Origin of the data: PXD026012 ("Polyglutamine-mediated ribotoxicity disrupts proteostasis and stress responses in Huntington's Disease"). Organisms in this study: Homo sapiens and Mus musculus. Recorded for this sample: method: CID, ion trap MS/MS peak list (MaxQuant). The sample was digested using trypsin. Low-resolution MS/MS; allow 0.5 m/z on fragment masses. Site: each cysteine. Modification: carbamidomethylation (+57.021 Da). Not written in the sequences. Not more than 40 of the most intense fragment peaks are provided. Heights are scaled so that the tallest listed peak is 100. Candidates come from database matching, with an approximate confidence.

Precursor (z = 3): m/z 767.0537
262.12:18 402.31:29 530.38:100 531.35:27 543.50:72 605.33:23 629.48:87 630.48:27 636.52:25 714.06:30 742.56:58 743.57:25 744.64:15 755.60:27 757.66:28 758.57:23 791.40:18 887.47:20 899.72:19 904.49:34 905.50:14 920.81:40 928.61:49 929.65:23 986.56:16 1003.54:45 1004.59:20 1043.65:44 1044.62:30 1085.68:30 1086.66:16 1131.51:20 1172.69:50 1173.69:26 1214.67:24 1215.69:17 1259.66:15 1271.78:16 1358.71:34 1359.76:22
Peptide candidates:
1. (+42.01)-MAASQLAALEGEELGAGEPALTK [90%]
PTMs: acetylation on the N-terminus | Elemental formula: C98H163N25O36S | Calculated monoisotopic mass: 2298.1413 Da | Precursor error: -0.9 ppm | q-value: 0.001 | Taxon: Mus musculus | Measured neutral mass: 2298.139 Da
Labelled peaks:
262.12 18 none
402.31 29 none
530.38 100 none
531.35 27 none
543.50 72 y11^2+ or b11^2+
605.33 23 none
629.48 87 none
630.48 27 none
636.52 25 y13^2+
714.06 30 none
742.56 58 none
743.57 25 none
744.64 15 none
755.60 27 none
757.66 28 y15^2+ or b15^2+
758.57 23 none
791.40 18 none
887.47 20 none
899.72 19 none
904.49 34 none
905.50 14 none
920.81 40 none
928.61 49 none
929.65 23 none
986.56 16 none
1003.54 45 none
1004.59 20 none
1043.65 44 none
1044.62 30 none
1085.68 30 y11
1086.66 16 y11 13C
1131.51 20 none
1172.69 50 none
1173.69 26 none
1214.67 24 y12 or b12
1215.69 17 none
1259.66 15 none
1271.78 16 y13
1358.71 34 none
1359.76 22 none